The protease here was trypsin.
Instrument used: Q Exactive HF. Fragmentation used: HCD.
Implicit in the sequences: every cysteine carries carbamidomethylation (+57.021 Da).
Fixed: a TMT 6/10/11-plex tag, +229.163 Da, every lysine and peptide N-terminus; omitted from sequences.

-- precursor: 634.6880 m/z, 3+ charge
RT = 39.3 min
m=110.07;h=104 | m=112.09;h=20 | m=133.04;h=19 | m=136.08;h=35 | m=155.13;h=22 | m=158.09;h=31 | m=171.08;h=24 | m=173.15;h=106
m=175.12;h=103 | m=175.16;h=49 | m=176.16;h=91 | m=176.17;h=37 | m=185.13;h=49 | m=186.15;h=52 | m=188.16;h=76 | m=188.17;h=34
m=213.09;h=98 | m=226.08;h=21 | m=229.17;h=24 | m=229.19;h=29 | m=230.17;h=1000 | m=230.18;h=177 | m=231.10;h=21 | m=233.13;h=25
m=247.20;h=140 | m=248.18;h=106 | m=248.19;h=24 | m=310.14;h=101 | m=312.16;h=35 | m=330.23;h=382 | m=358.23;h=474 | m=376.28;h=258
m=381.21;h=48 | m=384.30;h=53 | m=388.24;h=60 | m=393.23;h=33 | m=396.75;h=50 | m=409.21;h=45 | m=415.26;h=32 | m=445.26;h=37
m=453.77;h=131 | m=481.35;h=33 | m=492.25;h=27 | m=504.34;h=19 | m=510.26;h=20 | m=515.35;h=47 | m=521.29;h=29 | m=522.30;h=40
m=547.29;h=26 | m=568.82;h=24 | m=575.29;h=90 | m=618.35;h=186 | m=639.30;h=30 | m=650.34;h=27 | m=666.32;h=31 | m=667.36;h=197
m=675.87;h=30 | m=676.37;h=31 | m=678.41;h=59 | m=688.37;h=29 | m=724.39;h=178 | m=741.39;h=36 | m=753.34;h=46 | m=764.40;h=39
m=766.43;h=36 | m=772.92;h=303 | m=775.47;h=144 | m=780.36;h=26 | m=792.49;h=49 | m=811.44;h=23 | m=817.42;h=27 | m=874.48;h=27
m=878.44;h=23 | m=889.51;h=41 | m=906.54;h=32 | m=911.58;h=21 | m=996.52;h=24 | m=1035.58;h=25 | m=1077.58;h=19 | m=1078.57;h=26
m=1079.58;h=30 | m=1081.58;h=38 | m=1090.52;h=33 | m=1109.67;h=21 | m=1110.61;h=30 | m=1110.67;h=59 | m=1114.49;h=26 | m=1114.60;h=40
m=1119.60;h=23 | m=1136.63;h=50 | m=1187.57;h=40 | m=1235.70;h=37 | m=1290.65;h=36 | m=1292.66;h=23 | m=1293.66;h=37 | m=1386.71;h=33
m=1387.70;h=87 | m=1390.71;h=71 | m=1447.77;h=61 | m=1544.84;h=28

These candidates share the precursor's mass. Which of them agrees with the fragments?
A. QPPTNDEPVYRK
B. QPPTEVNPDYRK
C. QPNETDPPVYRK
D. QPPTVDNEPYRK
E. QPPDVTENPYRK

Option E. Series b and y, matched ions: 7 for A, 7 for B, 7 for C, 10 for D and 19 for E.

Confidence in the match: 99%
Peak labels: cleaved tag 230.17, b1 358.23, a1 330.23, y11(2+) 772.92, y1 376.28, b4 667.36, y8(2+) 618.35, y10(2+) 724.39, y4-17 775.47, y5(2+) 453.77, int(PPD) 310.14, int(PD) 213.09, y10 1447.77, y4-17(2+) 388.24, y3-17 678.41, y4(2+) 396.75, y7 1136.63, y4 792.49, y2-17 515.35, int(PPDV) 409.21, y5-17 889.51, y11-17(2+) 764.40, y5-17(2+) 445.26, y8 1235.70, b5 766.43, int(PDV) 312.16, immonium Y 136.08, y5 906.54, y9(2+)+i 676.37, int(PPDVTE) 639.30, y9(2+) 675.87, y11 1544.84, b4-17 650.34, y6 1035.58, y7(2+) 568.82, b7 996.52, y7-17 1119.60, int(TE) 231.10, immonium R-17 112.09, int(PPDVT) 510.26